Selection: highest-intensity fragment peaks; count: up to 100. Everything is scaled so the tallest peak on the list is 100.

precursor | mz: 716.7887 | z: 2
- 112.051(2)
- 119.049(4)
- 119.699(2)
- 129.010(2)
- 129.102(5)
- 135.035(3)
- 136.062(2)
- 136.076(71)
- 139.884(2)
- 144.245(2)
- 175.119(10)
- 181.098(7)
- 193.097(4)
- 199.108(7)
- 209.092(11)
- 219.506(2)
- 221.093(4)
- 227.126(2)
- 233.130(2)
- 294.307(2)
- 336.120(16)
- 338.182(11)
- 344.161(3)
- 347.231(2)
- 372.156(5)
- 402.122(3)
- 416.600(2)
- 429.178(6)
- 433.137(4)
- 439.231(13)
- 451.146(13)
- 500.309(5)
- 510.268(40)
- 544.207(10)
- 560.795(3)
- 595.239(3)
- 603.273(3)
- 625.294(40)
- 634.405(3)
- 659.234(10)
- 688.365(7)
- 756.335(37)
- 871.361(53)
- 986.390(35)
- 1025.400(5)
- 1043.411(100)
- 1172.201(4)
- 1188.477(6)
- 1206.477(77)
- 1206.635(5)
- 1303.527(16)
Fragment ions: 1043.41: y9 | 1206.48: y10 | 136.08: immonium Y | 871.36: y7 | 625.29: y5 | 510.27: y4 | 756.34: y6 | 986.39: y8 | 336.12: int. YGD | 1303.53: y11 | 451.15: int. YGDD | 439.23: y3 | 209.09: b2-H2O | 338.18: y2 | 659.23: b6-H2O | 544.21: b5-H2O | 175.12: y1 | 199.11: a2 | 429.18: b4-H2O | 1025.40: y9-H2O | 372.16: b3-H2O | 221.09: int. YG | 193.10: int. YG-CO | 433.14: int. DMDA
Proposed peptide: EPYGDDMDATYR (0.99)
PTMs: none
Chemical formula: C60H85N15O24S
Theoretical neutral mass: 1431.5613 Da
Error: +1.1 ppm
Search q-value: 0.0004
Protein's organism: Homo sapiens
Residues whose order the peaks leave open: none

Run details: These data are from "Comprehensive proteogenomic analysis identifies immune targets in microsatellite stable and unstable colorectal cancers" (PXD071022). Organism of origin: Homo sapiens. Experimental condition: material: primary tumor tissue (colon); clinical group: colorectal adenocarcinoma; extract: HLA class I peptides (W6/32 immunoprecipitation). No digest: the peptides were measured without adding a protease. Acquisition was done on Orbitrap Ascend.